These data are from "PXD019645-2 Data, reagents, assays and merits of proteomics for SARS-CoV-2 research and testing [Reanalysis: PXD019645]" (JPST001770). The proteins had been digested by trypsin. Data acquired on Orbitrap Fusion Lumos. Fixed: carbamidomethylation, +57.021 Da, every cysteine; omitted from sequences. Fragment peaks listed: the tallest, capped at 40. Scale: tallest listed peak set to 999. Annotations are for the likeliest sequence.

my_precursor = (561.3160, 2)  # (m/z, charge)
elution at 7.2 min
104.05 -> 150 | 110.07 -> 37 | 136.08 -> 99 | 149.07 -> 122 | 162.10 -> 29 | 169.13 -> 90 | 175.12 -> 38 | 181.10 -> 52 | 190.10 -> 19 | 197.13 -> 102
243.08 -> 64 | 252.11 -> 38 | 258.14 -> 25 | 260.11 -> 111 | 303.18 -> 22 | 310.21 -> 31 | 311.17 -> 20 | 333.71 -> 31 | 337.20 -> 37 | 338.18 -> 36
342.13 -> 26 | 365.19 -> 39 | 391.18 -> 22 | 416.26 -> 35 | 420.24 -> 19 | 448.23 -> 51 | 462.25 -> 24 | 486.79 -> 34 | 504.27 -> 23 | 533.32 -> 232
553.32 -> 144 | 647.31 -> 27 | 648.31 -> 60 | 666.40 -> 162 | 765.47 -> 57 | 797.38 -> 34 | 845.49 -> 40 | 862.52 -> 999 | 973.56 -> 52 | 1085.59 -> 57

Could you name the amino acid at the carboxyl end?
Residue: arginine (R).

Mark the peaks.
y1 +R (175.12), y2 +Q (303.18), y3 +L (416.26), y4 +H (553.32), y5 +I (666.40), y5++ (333.71), y6 +V (765.47), y7 +P (862.52), b2 +MQ (260.11), y7-NH3 (845.49), y8-NH3 (973.56), b2-NH3 (243.08), int PV-CO (169.13), int PV (197.13), int PVI (310.21), immonium M (104.05), immonium H (110.07)

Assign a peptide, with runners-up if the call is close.
#1 MQPVIHLQR (0.99)

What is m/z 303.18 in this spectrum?
The m/z 303.18 peak is y2, meaning the last 2 residues (QR), charge 1+.

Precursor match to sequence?
From the calculated m/z, 561.3160, an error of -0.1 ppm follows.

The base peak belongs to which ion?
m/z 862.52, ion y7, the last 7 residues (PVIHLQR), charge 1+.

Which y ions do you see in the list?
y1, y2, y3, y4, y5, y6 and y7.